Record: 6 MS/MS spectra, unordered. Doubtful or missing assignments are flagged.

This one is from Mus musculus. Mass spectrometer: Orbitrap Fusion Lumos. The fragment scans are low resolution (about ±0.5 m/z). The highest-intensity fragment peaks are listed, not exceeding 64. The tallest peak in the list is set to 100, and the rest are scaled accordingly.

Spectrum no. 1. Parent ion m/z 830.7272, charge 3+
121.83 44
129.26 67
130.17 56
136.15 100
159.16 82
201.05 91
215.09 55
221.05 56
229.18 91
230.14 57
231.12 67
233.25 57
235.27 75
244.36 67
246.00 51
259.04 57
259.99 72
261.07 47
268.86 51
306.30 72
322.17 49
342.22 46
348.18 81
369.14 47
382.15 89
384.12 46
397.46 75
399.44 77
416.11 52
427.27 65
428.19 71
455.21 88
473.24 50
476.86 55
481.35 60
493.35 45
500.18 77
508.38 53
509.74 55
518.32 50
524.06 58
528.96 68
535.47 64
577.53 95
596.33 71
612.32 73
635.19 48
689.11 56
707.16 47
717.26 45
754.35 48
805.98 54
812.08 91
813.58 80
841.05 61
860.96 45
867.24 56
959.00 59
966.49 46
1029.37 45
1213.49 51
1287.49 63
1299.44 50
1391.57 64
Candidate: RSSISTVY(+79.97)VDWPEPALT(+79.97)PAIK, 15% or RSSIST(+79.97)VY(+79.97)VDWPEPALTPAIK, 15% or RSSIS(+79.97)TVY(+79.97)VDWPEPALTPAIK, 10% or RSSIS(+79.97)T(+79.97)VYVDWPEPALTPAIK, 10%
Positional isomers that this scan does not fully resolve.
Observed mass: 2489.160 Da
What each peak is under the best match: y2 (259.99), y4 (428.19), imm(W) (159.16)

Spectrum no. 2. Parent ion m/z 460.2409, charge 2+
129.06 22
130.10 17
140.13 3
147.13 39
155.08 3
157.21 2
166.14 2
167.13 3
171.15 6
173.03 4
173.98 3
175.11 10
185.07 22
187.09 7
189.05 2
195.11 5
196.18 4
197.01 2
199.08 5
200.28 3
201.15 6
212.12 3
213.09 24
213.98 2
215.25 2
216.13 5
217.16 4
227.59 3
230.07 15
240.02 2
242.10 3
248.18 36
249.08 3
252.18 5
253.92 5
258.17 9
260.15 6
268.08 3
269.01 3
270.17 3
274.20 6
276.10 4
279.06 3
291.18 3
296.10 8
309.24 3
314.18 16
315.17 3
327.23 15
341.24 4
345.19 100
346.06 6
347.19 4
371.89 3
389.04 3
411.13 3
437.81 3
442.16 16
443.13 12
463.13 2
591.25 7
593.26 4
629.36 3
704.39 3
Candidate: not identified
Observed mass: 918.467 Da

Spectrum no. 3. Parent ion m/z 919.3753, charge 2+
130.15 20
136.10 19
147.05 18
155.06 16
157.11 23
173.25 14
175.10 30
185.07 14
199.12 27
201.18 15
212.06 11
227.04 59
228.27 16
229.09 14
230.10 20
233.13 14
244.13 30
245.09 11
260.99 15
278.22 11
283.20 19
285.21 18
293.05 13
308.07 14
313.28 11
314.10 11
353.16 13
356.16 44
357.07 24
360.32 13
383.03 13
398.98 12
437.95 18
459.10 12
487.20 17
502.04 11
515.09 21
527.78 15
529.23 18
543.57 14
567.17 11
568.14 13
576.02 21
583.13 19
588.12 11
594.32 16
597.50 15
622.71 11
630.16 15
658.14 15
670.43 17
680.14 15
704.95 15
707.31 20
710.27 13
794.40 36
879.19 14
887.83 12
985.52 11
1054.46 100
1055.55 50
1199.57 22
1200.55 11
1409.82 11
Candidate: none found
Observed mass: 1836.736 Da

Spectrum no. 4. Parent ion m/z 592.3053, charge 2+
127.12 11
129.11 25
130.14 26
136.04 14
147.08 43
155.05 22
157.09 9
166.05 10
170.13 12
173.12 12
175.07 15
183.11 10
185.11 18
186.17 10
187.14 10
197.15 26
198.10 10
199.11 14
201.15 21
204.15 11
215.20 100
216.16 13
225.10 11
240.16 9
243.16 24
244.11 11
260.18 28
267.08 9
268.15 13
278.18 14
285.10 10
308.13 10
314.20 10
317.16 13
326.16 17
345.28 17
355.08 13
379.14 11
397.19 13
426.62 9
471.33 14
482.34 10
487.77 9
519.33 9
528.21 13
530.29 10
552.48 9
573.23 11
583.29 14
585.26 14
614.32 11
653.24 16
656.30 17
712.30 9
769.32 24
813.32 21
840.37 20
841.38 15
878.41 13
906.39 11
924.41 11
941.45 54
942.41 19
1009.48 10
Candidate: ELTAQIT(+79.97)SIK, 60% or ELTAQITS(+79.97)IK, 35%
Positional isomers that this scan does not fully resolve.
Observed mass: 1182.596 Da
What each peak is under the best match: y1 (147.08), y2 (260.18), y4 (528.21), y6 (769.32), y7 (840.37), y8 (941.45), y8^2 (471.33), b6 (656.30), b8 (924.41), y1-18 (129.11), b2-18 (225.10), b3-18 (326.16), b4-18 (397.19), b8-18 (906.39), a2 (215.20), b2 or y2-17 (243.16), precursor-18^2 (583.29), y8 iso1 (942.41)

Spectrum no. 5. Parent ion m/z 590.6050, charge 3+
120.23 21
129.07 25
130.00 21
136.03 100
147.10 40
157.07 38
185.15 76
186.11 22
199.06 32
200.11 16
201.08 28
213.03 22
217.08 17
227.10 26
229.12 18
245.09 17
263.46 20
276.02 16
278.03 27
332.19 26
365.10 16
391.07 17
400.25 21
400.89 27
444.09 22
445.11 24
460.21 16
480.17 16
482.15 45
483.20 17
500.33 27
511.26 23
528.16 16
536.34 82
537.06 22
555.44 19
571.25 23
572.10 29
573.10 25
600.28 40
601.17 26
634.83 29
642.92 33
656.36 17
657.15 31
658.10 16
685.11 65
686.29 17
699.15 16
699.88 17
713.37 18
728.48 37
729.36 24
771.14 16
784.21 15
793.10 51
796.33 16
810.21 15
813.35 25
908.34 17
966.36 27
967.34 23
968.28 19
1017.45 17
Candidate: no confident match
Observed mass: 1768.793 Da

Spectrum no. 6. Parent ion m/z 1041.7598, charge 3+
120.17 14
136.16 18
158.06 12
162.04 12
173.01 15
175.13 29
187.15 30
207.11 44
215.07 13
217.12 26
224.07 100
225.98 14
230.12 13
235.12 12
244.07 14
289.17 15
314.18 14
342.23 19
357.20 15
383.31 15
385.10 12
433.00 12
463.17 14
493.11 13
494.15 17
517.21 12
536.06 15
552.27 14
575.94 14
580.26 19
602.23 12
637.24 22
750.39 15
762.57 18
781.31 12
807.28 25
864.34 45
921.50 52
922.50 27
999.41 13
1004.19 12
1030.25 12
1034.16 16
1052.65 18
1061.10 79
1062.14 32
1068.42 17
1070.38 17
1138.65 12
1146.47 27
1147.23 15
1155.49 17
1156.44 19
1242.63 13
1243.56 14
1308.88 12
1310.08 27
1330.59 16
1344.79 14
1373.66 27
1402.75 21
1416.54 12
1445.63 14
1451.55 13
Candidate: FSS(+79.97)GGVC(+57.02)GIGGGY(+79.97)GGSFSSSSFGGGLGSGFGGR, 35% or FSS(+79.97)GGVC(+57.02)GIGGGYGGS(+79.97)FSSSSFGGGLGSGFGGR, 30% or FSS(+79.97)GGVC(+57.02)GIGGGYGGSFSS(+79.97)SSFGGGLGSGFGGR, 10% or FSS(+79.97)GGVC(+57.02)GIGGGYGGSFS(+79.97)SSSFGGGLGSGFGGR, 10%
Positional isomers that this scan does not fully resolve.
Observed mass: 3122.258 Da
What each peak is under the best match: y1 (175.13), y3 (289.17), y5 (493.11), y6 (580.26), y7 (637.24), y8 (750.39), y9 (807.28), y10 (864.34), y11 (921.50), y12 (1068.42), y13 (1155.49), y14 (1242.63), y23^2 (1061.10), y25^2 (1146.47), b2 (235.12), b29^2 (1344.79), y1-17 (158.06), y2-17 (215.07), b2-18 (217.12), b6-98 (517.21), b25-98^2 (1138.65), a2 (207.11), y16 or b14 (1416.54), y11 iso1 (922.50)